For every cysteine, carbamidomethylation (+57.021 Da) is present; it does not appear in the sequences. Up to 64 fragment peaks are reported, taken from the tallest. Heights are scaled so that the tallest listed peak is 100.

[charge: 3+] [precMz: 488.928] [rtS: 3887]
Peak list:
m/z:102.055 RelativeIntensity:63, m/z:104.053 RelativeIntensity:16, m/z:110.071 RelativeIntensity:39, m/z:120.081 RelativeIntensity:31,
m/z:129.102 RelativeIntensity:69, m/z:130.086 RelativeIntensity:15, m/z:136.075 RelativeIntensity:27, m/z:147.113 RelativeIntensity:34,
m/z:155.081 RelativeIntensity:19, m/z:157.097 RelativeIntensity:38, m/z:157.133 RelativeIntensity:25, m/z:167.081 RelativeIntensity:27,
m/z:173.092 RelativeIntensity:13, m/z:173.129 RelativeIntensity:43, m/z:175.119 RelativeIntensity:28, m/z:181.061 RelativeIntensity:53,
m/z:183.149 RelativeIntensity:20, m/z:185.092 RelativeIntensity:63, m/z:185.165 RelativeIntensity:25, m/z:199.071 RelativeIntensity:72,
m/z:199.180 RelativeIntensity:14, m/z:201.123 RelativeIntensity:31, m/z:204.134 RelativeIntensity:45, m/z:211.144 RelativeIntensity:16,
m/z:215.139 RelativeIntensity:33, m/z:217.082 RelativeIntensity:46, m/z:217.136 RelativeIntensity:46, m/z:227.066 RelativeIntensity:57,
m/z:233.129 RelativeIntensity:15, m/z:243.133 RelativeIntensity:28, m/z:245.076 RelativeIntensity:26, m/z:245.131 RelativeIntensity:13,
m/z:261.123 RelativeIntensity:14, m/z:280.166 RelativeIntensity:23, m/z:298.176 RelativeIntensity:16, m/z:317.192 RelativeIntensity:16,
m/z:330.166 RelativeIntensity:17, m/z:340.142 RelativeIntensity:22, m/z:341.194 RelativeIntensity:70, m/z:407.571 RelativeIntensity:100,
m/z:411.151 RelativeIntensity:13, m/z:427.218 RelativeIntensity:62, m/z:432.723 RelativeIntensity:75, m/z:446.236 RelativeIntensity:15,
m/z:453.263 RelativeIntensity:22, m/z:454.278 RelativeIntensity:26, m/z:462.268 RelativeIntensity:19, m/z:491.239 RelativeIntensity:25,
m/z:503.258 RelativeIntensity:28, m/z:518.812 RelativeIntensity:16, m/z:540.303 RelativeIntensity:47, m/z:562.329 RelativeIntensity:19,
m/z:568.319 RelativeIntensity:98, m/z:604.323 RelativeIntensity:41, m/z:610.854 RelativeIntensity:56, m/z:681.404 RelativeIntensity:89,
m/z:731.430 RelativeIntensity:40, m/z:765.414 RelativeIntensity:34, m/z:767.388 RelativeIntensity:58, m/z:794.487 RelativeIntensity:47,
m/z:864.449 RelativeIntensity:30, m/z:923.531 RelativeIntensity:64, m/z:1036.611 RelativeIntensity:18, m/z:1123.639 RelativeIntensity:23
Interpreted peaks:
102.055,a1
110.071,immonium H
129.102,y1-H2O
130.086,y1-NH3
147.113,y1
204.134,y2
217.082,a2
227.066,b2-H2O
245.076,b2
280.166,int(PSI-H2O)
298.176,int(PSI)
330.166,int(SIE)
341.194,y3
407.571,y11^3+
411.151,b4-H2O
427.218,int(PSIE)
453.263,y8-H2O^2+
454.278,y4
462.268,y8^2+
518.812,y9^2+
540.303,int(PSIEI)
562.329,y10^2+
568.319,y5
610.854,y11^2+
681.404,y6
794.487,y7
923.531,y8
1036.611,y9
1123.639,y10
Assignment: EDPSIEIINIHGK
Probability correct: 0.99
Modifications: none | Monoisotopic mass: 1463.7620 Da | Intensity explained: 53% | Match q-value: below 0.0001 | Stretches of unproven order: E1-D2
Looks chimeric with: AMHPVLEELKGQIGEAAR (4+), giving y1 175.119, y3 317.192, b3 340.142, y4 446.236, y5 503.258

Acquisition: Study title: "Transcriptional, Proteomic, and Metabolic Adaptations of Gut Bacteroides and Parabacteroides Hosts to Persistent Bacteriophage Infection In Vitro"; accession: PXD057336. Proteins were digested with trypsin. MS/MS on Orbitrap Exploris 480, fragmentation by HCD.